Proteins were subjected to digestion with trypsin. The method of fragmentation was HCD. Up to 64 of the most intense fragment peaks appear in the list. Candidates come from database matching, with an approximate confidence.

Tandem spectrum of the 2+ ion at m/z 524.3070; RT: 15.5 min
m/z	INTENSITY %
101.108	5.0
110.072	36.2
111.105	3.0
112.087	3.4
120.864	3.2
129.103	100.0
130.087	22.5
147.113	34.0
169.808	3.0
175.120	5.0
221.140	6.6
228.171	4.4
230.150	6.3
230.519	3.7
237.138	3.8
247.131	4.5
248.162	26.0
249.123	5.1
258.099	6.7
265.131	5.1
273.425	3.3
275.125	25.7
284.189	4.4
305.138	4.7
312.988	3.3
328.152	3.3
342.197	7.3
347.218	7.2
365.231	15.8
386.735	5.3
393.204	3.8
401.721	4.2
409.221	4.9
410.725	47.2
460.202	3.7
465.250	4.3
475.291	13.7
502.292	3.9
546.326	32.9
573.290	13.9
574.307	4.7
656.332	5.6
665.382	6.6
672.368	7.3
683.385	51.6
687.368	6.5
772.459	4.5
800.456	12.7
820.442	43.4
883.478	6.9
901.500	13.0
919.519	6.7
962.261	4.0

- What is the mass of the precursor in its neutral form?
  From (m/z − 1.00728) × 2 we get 1046.599 Da.

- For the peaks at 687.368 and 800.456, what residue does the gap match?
  It works out to 113.088, which fits leucine or isoleucine (L/I) (residue mass 113.084).

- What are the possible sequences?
  KVHHANLTK (high)

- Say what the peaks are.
  a_1	101.108
Imm-H	110.072
y_1-H2O	129.103
y_1-NH3	130.087
y_1	147.113
b_2	228.171
y_2-H2O	230.150
int(VH)	237.138
int(HH-CO)	247.131
y_2	248.162
int(HH)	275.125
y_6 2+	342.197
b_3-H2O	347.218
b_3	365.231
y_7-H2O 2+	401.721
y_7 2+	410.725
y_4	475.291
b_4	502.292
y_5	546.326
y_6-H2O	665.382
y_6	683.385
b_6	687.368
a_7	772.459
b_7	800.456
y_7	820.442
b_8	901.500
y_8	919.519

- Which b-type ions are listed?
  b2, b3, b4, b6, b7 and b8.

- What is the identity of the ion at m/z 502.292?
  Peak at m/z 502.292, assigned b_4: the first 4 residues (KVHH), charge 1+.

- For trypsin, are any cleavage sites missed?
  Yes, 1; the enzyme did not cut after K1.